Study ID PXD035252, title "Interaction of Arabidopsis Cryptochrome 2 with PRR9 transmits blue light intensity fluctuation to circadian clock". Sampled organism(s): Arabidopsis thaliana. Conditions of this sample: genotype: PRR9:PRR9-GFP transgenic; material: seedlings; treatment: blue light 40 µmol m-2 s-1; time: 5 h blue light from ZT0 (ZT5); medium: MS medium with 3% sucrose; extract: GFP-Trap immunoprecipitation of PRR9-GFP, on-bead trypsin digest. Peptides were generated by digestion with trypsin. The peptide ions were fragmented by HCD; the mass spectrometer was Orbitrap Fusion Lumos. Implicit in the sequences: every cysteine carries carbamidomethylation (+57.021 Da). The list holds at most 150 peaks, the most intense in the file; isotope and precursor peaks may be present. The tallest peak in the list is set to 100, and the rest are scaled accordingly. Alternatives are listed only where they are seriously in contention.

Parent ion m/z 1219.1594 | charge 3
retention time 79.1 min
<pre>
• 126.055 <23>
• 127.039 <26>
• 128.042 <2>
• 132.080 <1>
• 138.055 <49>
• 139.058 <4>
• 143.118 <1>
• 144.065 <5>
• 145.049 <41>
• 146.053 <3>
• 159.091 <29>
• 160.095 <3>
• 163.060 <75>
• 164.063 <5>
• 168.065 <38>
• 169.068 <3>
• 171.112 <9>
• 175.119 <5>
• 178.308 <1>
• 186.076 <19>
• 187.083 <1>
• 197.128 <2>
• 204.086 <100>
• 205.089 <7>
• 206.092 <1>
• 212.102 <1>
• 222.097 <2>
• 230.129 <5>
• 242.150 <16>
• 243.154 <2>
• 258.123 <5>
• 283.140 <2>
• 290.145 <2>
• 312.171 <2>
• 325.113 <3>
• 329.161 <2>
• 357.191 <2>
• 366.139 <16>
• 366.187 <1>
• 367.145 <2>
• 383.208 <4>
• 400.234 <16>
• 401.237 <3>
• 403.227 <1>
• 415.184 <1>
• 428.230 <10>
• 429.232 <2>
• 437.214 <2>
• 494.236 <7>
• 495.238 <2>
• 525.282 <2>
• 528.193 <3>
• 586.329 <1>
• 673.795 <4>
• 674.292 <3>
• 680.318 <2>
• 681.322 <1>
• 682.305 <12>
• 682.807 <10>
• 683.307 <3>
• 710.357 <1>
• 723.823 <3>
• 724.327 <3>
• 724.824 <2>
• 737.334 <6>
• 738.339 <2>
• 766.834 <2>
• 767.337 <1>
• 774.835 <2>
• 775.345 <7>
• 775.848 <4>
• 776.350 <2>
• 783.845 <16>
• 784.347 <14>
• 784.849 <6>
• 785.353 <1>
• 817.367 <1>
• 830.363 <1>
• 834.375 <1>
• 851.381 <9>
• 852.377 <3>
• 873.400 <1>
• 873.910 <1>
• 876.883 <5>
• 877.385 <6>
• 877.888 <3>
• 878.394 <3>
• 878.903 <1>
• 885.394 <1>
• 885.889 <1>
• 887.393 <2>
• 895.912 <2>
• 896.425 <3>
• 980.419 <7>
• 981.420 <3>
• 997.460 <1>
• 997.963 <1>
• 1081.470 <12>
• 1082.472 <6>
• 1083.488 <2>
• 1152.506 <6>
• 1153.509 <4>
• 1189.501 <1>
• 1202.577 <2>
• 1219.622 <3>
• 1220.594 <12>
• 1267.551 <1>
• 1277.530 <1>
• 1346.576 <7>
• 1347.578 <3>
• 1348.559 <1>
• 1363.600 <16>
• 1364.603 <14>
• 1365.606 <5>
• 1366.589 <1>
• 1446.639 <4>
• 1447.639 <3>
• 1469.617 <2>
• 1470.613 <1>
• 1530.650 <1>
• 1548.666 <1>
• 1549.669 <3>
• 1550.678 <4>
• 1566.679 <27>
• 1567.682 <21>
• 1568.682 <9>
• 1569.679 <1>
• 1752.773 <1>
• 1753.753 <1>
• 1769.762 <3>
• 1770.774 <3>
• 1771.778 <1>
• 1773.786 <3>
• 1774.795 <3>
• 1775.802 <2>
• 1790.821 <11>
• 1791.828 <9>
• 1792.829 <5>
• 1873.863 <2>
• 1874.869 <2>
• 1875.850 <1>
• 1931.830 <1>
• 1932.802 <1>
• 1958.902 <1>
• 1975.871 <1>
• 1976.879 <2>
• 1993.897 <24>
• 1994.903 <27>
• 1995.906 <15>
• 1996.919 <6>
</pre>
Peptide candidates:
  VAAWPN[Glycan:HexNAc2Hex9]ATENGWGFDR, probability 0.90
Modified residues: an N-glycan of composition HexNAc2Hex9 on N6 | Theoretical neutral mass: 3654.4514 Da | Precursor error: +1.4 ppm
Peak annotations: 204.086 [HexNAc oxonium], 138.055 [HexNAc fragment oxonium], 168.065 [HexNAc-2H2O oxonium], 159.091 [imm. W], 1994.903 [Y1 isotope], 1993.897 [Y1], 186.076 [HexNAc-H2O oxonium], 1363.600 [y12], 366.139 [HexHexNAc oxonium], 242.150 [b3], 400.234 [a4], 1995.906 [Y1 2nd isotope], 1364.603 [y12 isotope], 1081.470 [y9], 682.305 [y12++], 1790.821 [Y0], 428.230 [b4], 682.807 [y12++ isotope], 1791.828 [Y0 isotope], 171.112 [b2], 851.381 [y7], 494.236 [y4], 775.345 [y13++], 205.089 [HexNAc oxonium isotope], 980.419 [y8], 1346.576 [y12-NH3], 1082.472 [y9 isotope], 1152.506 [y10], 737.334 [y6], 1996.919 [Y1 3rd isotope], 1365.606 [y12 2nd isotope], 230.129 [int AW-CO], 1792.829 [Y0 2nd isotope], 175.119 [y1], 144.065 [HexNAc fragment oxonium], 258.123 [int AW], 775.848 [y13++ isotope], 673.795 [y12-NH3++], 139.058 [HexNAc fragment oxonium isotope], 1550.678 [y13 isotope], 1153.509 [y10 isotope], 528.193 [Hex2HexNAc oxonium], 401.237 [a4 isotope], 160.095 [imm. W isotope], 852.377 [y7 isotope], 1347.578 [y12-NH3 isotope], 1549.669 [y13], 683.307 [y12++ 2nd isotope], 981.420 [y8 isotope], 674.292 [y12-NH3++ isotope], 169.068 [HexNAc-2H2O oxonium isotope], 290.145 [y2], 429.232 [b4 isotope], 367.145 [HexHexNAc oxonium isotope], 738.339 [y6 isotope], 495.238 [y4 isotope], 680.318 [y5], 895.912 [Y0++], 283.140 [int PNA], 776.350 [y13++ 2nd isotope], 243.154 [b3 isotope], 525.282 [b5], 329.161 [int AAW], 437.214 [y3], 766.834 [y13-NH3++], 997.963 [Y1++ isotope], 997.460 [Y1++], 710.357 [b7], 767.337 [y13-NH3++ isotope], 212.102 [int PN], 206.092 [HexNAc oxonium 2nd isotope], 681.322 [y5 isotope], 143.118 [a2]